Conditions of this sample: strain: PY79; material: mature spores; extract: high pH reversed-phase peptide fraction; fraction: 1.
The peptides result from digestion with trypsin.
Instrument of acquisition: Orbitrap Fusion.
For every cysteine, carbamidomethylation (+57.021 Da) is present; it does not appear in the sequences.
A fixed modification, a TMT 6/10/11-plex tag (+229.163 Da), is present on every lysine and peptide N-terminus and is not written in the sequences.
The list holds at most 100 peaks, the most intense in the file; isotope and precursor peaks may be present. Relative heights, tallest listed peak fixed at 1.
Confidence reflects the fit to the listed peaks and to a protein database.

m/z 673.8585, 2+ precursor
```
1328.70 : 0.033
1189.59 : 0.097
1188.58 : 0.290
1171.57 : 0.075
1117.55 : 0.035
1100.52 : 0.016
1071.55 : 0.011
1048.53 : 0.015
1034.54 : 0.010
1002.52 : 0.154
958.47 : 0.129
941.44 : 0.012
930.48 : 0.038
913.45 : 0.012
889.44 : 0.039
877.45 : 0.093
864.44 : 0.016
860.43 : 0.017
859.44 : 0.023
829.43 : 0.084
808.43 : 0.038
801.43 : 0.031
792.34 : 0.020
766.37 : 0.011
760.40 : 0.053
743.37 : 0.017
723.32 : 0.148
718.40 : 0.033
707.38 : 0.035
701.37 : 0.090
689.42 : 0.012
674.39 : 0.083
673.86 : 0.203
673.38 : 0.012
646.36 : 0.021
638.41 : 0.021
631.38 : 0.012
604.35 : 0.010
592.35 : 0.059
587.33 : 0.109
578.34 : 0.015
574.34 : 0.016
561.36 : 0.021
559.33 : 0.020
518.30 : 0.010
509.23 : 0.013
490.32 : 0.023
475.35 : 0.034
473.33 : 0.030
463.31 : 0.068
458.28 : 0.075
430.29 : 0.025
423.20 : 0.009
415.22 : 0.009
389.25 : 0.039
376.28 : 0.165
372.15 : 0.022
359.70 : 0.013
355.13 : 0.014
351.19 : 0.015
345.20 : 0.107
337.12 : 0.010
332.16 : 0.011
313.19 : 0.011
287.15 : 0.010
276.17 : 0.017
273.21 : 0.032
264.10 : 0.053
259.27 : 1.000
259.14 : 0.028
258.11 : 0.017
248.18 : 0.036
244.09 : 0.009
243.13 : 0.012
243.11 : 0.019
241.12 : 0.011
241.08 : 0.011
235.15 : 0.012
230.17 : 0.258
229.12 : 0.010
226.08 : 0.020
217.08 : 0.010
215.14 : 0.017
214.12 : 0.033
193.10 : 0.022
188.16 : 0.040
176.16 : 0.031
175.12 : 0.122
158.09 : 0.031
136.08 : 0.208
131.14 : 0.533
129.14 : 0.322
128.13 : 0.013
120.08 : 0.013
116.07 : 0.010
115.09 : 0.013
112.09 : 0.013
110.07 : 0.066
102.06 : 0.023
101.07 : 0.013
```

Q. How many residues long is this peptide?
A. 9 residues in total.

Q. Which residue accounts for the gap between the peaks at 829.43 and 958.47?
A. Observed 129.04, residue mass 129.04, matched to glutamate (E).

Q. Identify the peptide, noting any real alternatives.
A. DIENQEITR
Match confidence: 0.99

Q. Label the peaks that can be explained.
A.
175.12,y1
276.17,y2
389.25,y3
518.30,y4
646.36,y5
760.40,y6
889.44,y7
1002.52,y8
345.20,b1
458.28,b2
587.33,b3
701.37,b4
829.43,b5
958.47,b6
1071.55,b7
158.09,y1-NH3
259.14,y2-NH3
743.37,y6-NH3
941.44,b6-NH3
430.29,a2
559.33,a3
673.38,a4
801.43,a5
930.48,a6
673.86,precursor(2+)
372.15,internal ENQ
101.07,immonium Q
102.06,immonium E
112.09,immonium R-NH3
230.17,intact tag
128.13,tag reporter
129.14,tag reporter
131.14,tag reporter

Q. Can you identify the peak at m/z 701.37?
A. m/z 701.37, ion b4, the first 4 residues (DIEN), charge 1+.

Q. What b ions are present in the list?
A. b1, b2, b3, b4, b5, b6 and b7.

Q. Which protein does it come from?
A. Uncharacterized protein YxjH (yxjH, P42319), residues 53 to 61.